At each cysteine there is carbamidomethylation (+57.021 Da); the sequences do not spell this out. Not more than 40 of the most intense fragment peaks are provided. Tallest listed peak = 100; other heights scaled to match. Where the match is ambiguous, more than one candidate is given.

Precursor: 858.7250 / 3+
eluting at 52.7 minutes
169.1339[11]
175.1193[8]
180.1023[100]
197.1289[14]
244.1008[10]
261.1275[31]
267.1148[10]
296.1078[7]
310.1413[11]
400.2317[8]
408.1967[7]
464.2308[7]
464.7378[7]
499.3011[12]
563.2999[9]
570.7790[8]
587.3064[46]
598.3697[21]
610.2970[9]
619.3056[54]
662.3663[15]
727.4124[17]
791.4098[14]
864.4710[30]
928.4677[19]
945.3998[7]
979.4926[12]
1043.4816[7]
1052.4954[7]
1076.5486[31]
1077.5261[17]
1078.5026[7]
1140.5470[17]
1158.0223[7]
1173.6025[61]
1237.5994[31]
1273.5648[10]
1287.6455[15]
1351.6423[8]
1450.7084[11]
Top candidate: LM[Oxidation]FSNCYKYNPPDHEVVAM[Oxidation]AR (0.99)
Molecular formula: C112H168N30O34S3 | Calculated monoisotopic mass: 2573.1501 Da | Matched intensity: 74% | Order not fixed by the main ion series: L1-M2, S4-Y9, P12-D13, A18-A20
Peak labels: 1173.6025: y11-CH4SO, 619.3056: y11^2+, 587.3064: y11-CH4SO^2+, 261.1275: b2, 1076.5486: y10-CH4SO, 1237.5994: y11, 864.4710: y8-CH4SO, 598.3697: y6-CH4SO, 928.4677: y8, 727.4124: y7-CH4SO, 1140.5470: y10, 1287.6455: y12-CH4SO, 662.3663: y6, 197.1289: b2-CH4SO, 791.4098: y7, 979.4926: y9-CH4SO, 499.3011: y5-CH4SO, 1450.7084: y13-CH4SO, 310.1413: PPD internal, 1273.5648: b10-CH4SO, 563.2999: y5, 610.2970: y11-H2O^2+, 570.7790: y10^2+, 175.1193: y1, 400.2317: y4-CH4SO, 1351.6423: y12, 408.1967: b3, 464.7378: y8^2+, 464.2308: y4

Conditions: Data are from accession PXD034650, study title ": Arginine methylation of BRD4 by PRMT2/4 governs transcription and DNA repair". The sample comes from Homo sapiens. Experimental condition: strain: HEK293T; material: Myc-BRD4 immunoprecipitate gel band; genotype: overexpression of Myc-BRD4. Enzyme: trypsin. The instrument in this experiment was Orbitrap Fusion Lumos; ions were fragmented by HCD.